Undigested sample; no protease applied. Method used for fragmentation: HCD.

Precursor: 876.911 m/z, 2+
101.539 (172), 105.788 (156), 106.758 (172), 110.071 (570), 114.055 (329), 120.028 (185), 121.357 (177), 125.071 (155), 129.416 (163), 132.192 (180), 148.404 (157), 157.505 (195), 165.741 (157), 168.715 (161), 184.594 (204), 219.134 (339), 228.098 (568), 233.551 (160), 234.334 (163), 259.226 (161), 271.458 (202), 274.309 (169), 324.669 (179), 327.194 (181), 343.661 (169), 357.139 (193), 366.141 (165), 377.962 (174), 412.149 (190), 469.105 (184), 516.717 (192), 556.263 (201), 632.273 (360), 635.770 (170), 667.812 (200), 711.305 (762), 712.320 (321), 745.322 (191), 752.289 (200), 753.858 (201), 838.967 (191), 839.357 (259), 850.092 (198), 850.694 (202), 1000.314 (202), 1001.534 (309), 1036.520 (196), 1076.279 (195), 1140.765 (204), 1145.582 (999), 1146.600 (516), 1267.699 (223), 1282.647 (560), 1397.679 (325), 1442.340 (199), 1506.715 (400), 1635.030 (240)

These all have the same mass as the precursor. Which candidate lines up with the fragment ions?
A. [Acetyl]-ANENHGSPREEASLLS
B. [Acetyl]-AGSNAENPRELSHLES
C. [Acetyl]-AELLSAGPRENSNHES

(A)
Matched b and y ion counts: 10 for A, 1 for B and 1 for C.

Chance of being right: 99%
Ions assigned: 110.071 (H immonium); 114.055 (b_1); 219.134 (y_2); 228.098 (b_2); 357.139 (b_3); 632.273 (b_11^2); 711.305 (b_13^2); 752.289 (b_7); 1001.534 (y_9); 1145.582 (y_11); 1282.647 (y_12)